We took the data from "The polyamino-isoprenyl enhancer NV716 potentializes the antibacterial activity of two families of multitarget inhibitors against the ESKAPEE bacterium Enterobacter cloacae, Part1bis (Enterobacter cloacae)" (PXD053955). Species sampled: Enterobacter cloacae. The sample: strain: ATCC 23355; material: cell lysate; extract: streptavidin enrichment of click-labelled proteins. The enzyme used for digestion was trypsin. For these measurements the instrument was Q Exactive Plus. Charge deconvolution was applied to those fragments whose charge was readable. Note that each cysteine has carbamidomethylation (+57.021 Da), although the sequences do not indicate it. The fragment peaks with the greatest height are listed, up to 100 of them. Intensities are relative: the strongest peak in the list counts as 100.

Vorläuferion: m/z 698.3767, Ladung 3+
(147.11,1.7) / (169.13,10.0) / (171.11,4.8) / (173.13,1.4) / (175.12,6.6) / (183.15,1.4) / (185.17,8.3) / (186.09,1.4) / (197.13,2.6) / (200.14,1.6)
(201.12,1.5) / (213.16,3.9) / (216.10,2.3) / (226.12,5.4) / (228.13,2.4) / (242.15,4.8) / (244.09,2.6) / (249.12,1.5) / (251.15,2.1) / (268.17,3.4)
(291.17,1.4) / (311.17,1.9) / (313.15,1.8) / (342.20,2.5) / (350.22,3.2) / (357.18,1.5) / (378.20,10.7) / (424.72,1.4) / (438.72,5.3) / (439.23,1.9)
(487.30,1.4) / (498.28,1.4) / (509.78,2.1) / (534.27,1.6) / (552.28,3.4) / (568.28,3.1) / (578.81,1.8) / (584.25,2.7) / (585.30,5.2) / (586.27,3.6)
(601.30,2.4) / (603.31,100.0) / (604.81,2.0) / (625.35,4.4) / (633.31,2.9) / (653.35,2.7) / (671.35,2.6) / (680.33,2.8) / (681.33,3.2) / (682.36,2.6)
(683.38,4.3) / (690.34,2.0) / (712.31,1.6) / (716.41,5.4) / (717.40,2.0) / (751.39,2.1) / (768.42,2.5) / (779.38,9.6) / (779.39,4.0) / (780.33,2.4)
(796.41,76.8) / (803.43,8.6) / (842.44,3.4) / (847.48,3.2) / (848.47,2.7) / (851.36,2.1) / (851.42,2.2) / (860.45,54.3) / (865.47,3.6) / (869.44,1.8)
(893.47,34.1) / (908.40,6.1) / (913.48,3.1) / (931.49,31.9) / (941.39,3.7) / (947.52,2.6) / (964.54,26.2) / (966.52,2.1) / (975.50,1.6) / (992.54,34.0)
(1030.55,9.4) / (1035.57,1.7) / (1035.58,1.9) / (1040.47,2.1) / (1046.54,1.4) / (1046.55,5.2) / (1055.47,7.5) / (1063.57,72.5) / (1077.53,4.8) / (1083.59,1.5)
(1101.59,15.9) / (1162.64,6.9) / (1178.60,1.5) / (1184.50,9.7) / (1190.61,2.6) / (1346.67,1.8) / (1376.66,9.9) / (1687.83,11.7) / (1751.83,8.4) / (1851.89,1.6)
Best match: LVHFQGNPVAVAGSIPQSGSK (firm)
Molecular formula: C93H149N27O28
Precursor mass error: +0.8 ppm
Matched intensity: 76%
Order not fixed by the main ion series: L1-V2, F4-Q5, S14-I15, P16-Q17, G19-S20
Assigned peaks: 147.11 y1, 291.17 y3, 378.20 y4, 603.31 y6, 803.43 y8, 860.45 y9, 931.49 y10, 1030.55 y11, 1101.59 y12, 213.16 b2, 350.22 b3, 625.35 b5, 682.36 b6, 796.41 b7, 893.47 b8, 992.54 b9, 1063.57 b10, 1162.64 b11, 585.30 y6-H2O, 842.44 y9-H2O, 913.48 y10-H2O, 1083.59 y12-H2O, 779.38 b7-NH3, 438.72 b8-NH3 2+, 975.50 b9-NH3, 1046.54 b10-NH3, 185.17 a2, 768.42 a7, 865.47 a8, 964.54 a9, 1035.58 a10, 169.13 internal-PV-CO, 171.11 internal-VA, 173.13 internal-SI-CO, 186.09 internal-QG, 197.13 internal-PV, 201.12 internal-SI, 216.10 internal-QS, 226.12 internal-PQ, 228.13 internal-VAG, 242.15 internal-AVA, 268.17 internal-PVA, 311.17 internal-NPV, 313.15 internal-PQS